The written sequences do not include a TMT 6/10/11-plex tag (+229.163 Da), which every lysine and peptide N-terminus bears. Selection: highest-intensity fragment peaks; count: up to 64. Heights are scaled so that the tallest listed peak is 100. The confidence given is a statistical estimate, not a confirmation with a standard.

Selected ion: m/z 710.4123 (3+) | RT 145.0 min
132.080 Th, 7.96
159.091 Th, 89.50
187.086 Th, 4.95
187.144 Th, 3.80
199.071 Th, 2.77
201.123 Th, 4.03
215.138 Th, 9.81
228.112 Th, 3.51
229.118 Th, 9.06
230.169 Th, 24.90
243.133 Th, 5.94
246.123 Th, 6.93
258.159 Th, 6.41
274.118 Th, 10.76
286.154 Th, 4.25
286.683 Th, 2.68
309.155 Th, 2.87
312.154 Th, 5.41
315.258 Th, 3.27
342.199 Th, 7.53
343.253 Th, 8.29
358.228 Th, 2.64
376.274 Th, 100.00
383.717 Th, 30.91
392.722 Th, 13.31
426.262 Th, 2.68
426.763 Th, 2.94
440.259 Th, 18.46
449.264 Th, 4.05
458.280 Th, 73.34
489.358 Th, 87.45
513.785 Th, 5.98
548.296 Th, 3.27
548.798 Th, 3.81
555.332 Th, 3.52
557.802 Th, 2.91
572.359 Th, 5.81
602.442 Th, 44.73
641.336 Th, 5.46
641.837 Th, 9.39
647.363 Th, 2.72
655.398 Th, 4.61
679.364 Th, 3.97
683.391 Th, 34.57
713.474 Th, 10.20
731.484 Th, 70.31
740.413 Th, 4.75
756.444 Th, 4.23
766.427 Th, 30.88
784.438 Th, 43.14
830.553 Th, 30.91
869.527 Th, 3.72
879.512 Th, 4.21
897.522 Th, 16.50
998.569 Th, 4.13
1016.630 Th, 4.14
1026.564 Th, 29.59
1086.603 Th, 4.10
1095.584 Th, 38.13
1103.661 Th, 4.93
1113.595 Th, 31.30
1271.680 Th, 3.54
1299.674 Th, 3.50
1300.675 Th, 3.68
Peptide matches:
1. IDPQTLESWVEILK (confident, 99%)
Modified residues: only the fixed ones
Molecular formula: C93[13C]8H163N19[15N]2O28
Mass error: -1.6 ppm
Intensity explained: 85%
Backbone bonds with an ion: 13 of 13
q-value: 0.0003
Protein match: UDP-N-acetylglucosamine--peptide N-acetylglucosaminyltransferase 110 kDa subunit (sxc, Q7KJA9)
Species: Drosophila melanogaster
Order not fixed by the main ion series: none
Ions assigned: 376.274 (y1 +K) | 489.358 (y2 +L) | 602.442 (y3 +I) | 731.484 (y4 +E) | 830.553 (y5 +V) | 1016.630 (y6 +W) | 1103.661 (y7 +S) | 343.253 (b1 +I) | 458.280 (b2 +D) | 555.332 (b3 +P) | 683.391 (b4 +Q) | 784.438 (b5 +T) | 897.522 (b6 +L) | 1026.564 (b7 +E) | 1113.595 (b8 +S) | 1299.674 (b9 +W) | 713.474 (y4-18) | 766.427 (b5-18) | 879.512 (b6-18) | 1095.584 (b8-18) | 315.258 (a1) | 655.398 (a4) | 756.444 (a5) | 869.527 (a6) | 998.569 (a7) | 1271.680 (a9) | 187.144 (TL-28 internal) | 201.123 (VE-28 internal) | 215.138 (TL internal) | 229.118 (VE internal) | 243.133 (LE internal) | 246.123 (SW-28 internal) | 258.159 (WV-28 internal) | 274.118 (SW internal) | 286.154 (WV internal) | 342.199 (VEI internal) | 159.091 (W immonium) | 230.169 (whole tag) | 1300.675 (b9 13C)

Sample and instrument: The origin of the sample is Drosophila melanogaster. Sample details: run type: fraction series; strain: w1118; material: thorax (skeletal muscle), male; mixed conditions: age 1 week and 8 weeks; fraction: 4. The digesting enzyme was trypsin. Mass spectrometer: Orbitrap Fusion. Fragmentation method: HCD.